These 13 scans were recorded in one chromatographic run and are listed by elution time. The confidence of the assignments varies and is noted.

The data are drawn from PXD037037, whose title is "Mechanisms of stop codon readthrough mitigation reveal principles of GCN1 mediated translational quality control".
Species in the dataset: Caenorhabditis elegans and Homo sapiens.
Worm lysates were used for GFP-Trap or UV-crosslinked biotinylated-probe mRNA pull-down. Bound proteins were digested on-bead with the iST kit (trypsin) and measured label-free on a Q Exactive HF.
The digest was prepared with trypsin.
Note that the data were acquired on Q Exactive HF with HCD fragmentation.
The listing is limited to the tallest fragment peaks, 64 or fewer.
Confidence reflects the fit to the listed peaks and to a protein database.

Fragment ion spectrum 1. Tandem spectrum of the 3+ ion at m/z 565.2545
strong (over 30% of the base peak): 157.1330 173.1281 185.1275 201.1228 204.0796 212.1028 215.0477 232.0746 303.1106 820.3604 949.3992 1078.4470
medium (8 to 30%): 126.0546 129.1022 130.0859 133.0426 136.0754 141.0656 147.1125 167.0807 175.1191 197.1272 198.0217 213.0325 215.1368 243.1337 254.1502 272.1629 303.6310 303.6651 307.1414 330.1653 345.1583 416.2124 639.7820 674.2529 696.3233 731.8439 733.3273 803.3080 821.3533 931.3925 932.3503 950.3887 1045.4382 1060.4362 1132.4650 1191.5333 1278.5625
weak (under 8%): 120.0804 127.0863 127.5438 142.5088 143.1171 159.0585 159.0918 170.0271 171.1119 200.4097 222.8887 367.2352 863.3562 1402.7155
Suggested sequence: none found

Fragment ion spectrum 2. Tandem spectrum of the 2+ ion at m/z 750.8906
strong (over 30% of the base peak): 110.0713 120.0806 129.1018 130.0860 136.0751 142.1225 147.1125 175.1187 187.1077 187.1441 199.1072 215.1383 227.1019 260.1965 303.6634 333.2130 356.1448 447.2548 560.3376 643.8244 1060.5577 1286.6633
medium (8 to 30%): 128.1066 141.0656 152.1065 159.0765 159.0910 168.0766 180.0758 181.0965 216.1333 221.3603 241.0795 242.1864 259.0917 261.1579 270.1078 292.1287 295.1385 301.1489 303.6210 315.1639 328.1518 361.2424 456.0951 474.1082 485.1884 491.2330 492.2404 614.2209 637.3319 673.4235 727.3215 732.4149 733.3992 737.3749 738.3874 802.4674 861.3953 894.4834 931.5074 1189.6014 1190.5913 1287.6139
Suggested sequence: LTPEEEEILNK[+58.0055]K
Estimated confidence: leaning
Fragment assignments:
- y1, 147.1125
- y1-H2O, 129.1018
- y10²⁺, 643.8244
- y1-NH3, 130.0860
- a2, 187.1441
- y4, 560.3376
- y8, 1060.5577
- b2, 215.1383
- int PEE, 356.1448
- y2, 333.2130
- y3, 447.2548
- y5, 673.4235
- y7, 931.5074
- y6, 802.4674
- int PEEE, 485.1884
- y9, 1189.6014
- int TPE, 328.1518

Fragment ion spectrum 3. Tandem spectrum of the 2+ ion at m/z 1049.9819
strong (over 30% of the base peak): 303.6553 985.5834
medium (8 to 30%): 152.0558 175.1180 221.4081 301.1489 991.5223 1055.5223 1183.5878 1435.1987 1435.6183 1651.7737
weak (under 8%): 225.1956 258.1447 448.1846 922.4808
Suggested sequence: ATQM[+15.9949]PEGGQGAPPM[+15.9949]YQLYK
Estimated confidence: tentative
Fragment assignments:
- y8, 1055.5223
- y8-CH4SO, 991.5223
- y15, 1651.7737
- y10, 1183.5878
- b3, 301.1489
- b4, 448.1846

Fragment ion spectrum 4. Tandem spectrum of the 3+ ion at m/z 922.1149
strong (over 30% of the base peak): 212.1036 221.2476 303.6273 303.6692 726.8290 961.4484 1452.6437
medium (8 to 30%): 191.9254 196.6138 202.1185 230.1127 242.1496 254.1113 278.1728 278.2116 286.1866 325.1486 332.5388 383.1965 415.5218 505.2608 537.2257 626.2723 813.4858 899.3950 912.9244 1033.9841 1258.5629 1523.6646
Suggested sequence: QTPSSAALTAAAVAAPPHC[+57.0215]PGGSASPSSSK via the M+1 peak
Estimated confidence: tentative
Fragment assignments:
- y15, 1452.6437
- y11, 961.4484
- y15²⁺, 726.8290
- b2-H2O, 212.1036
- b2, 230.1127
- y13, 1258.5629
- y5, 505.2608
- y16, 1523.6646
- a2, 202.1185
- b7-NH3, 626.2723
- int AAV, 242.1496

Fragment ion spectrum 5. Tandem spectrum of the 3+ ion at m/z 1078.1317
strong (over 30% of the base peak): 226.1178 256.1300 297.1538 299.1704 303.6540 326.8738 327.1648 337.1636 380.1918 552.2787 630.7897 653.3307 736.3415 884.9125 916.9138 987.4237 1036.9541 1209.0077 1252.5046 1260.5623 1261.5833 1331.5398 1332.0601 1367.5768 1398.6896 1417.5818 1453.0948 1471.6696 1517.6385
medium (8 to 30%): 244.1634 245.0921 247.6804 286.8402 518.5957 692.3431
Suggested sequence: KFTFEC[+57.0215]SDGTSFAEEVEKPTKC[+57.0215]GC[+57.0215]ALC[+57.0215]A via the M+3 peak
Estimated confidence: tentative
Fragment assignments:
- b5, 653.3307
- b5²⁺, 327.1648
- y22²⁺, 1209.0077

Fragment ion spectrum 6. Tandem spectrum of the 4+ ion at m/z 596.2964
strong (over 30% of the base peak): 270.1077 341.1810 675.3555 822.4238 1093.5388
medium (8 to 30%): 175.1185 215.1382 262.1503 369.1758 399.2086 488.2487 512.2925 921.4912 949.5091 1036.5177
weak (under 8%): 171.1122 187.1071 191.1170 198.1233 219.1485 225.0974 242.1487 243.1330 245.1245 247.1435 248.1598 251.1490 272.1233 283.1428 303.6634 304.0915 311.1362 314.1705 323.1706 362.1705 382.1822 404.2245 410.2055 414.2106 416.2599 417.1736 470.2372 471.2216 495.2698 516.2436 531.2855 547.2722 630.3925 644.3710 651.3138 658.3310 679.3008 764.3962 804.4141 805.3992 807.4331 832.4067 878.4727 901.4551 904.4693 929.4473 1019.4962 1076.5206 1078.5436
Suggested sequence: MMIPDC[+57.0215]QRRLEAAYLDLQR via the M+3 peak
Estimated confidence: fairly confident
Molecular formula: C100H167N31O30S3; Monoisotopic mass: 2378.1657 Da
Fragment assignments:
- y1, 175.1185
- y8, 949.5091
- y6, 807.4331
- y5, 644.3710
- y7, 878.4727
- y5-NH3²⁺, 314.1705
- y4, 531.2855
- b10²⁺, 651.3138
- y3, 416.2599
- y6²⁺, 404.2245
- y9, 1078.5436

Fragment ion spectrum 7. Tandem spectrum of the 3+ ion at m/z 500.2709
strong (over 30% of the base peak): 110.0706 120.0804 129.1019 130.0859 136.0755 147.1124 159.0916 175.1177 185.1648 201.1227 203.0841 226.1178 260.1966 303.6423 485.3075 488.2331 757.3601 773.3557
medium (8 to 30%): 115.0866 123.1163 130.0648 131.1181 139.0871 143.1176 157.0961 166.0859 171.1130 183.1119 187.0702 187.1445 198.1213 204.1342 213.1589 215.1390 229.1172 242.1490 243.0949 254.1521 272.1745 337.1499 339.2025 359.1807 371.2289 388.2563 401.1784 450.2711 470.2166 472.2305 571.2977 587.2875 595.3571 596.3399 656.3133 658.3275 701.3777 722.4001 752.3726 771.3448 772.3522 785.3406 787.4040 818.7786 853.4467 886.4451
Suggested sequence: RW[+15.9949]EVADLQPQLK
Estimated confidence: leaning
Fragment assignments:
- y4, 485.3075
- b6, 773.3557
- y1-H2O, 129.1019
- b3, 488.2331
- y1, 147.1124
- y2, 260.1966
- y1-NH3, 130.0859
- immonium W, 159.0916
- b4, 587.2875
- int LQP, 339.2025
- b2, 359.1807
- y5-NH3, 596.3399
- b7, 886.4451
- b5, 658.3275
- y3-NH3, 371.2289
- b3-H2O, 470.2166
- y3, 388.2563

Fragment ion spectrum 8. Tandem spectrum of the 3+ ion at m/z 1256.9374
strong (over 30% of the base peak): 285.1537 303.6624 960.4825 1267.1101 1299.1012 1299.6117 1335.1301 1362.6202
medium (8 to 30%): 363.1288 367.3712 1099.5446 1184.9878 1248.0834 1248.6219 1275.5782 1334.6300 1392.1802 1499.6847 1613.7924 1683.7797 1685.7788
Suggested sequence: GINLSSGDQNLAPEIGM[+15.9949]QEIALHSGEEPHAEEHLK via the M+2 peak
Estimated confidence: fairly confident
Molecular formula: C159H252N46O58S; Monoisotopic mass: 3765.7904 Da
Fragment assignments:
- y23²⁺ M+1, 1299.6117
- y23²⁺, 1299.1012
- b3, 285.1537
- y8, 960.4825
- y24²⁺ M+1, 1335.1301
- y23-CH4SO²⁺, 1267.1101
- y12, 1362.6202
- y11, 1275.5782
- y15, 1683.7797
- y13, 1499.6847
- b32²⁺, 1685.7788
- y24²⁺, 1334.6300
- b11, 1099.5446

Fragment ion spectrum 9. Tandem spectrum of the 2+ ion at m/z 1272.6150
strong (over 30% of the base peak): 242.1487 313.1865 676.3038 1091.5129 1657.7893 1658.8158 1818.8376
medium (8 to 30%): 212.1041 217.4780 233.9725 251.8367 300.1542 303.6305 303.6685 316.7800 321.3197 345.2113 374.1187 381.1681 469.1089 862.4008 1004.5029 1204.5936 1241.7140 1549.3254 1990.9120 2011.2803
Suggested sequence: IQALQTAC[+57.0215]PDLQ[+0.9840]LSAASVGNC[+57.0215]PTK
Estimated confidence: fairly confident
Molecular formula: C106H178N30O38S2; Monoisotopic mass: 2543.2360 Da; Precursor error: -8.1 ppm
Fragment assignments:
- b3, 313.1865
- b2, 242.1487
- y6, 676.3038
- y16, 1658.8158
- y11, 1091.5129
- y17, 1818.8376
- y12, 1204.5936
- y19, 1990.9120
- y8, 862.4008
- y3, 345.2113

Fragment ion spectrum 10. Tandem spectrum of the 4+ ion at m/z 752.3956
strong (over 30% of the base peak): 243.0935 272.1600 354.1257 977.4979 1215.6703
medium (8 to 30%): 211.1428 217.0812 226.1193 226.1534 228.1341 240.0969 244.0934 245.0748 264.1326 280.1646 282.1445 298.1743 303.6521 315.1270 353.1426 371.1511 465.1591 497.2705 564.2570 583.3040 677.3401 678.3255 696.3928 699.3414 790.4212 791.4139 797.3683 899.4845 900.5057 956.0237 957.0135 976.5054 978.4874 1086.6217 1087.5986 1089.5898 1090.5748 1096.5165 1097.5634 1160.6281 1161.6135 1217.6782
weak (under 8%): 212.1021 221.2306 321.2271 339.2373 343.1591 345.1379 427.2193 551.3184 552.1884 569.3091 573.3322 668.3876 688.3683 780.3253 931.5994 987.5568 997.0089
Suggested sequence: none found

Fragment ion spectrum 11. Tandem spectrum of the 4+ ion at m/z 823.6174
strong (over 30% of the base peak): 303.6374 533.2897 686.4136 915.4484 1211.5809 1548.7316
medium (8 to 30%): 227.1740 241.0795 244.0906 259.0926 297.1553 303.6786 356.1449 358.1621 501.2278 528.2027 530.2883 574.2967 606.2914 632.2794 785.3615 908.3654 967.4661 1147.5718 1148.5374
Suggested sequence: VTGNEMLGLEEGDLEDDFDPAQHDQLM[+15.9949]QK via the M+1 peak
Estimated confidence: tentative
Fragment assignments:
- y10, 1211.5809
- b9, 915.4484
- y10²⁺, 606.2914
- int DLE, 358.1621
- int PAQ, 297.1553
- y15-NH3²⁺, 908.3654
- y10-CH4SO²⁺, 574.2967
- b5, 501.2278

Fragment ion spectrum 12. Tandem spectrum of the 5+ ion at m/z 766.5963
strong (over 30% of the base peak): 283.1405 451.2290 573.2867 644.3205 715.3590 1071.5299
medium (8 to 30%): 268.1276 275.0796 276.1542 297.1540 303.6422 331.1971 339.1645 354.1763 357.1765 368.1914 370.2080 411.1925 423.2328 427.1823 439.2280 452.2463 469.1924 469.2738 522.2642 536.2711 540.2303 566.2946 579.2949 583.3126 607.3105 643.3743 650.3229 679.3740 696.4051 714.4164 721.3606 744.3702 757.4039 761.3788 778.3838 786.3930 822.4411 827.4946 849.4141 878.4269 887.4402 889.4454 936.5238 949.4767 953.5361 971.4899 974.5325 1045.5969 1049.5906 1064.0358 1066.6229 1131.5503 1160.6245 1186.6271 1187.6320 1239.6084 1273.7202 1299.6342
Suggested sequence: QGGLVQLPGRNNETVNFAIVFAAMGVNMETARFFK via the M+2 peak
Estimated confidence: tentative
Fragment assignments:
- b7, 696.4051
- b7-NH3, 679.3740
- y11²⁺, 650.3229
- b4-NH3, 339.1645
- y14-NH3²⁺, 778.3838
- y11, 1299.6342
- b6, 583.3126
- b6-NH3, 566.2946

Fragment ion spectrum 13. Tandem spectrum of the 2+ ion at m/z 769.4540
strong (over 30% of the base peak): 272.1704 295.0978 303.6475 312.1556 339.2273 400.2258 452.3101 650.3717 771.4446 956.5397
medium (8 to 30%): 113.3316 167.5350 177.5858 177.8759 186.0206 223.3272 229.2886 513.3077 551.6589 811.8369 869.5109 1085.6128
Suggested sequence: unidentified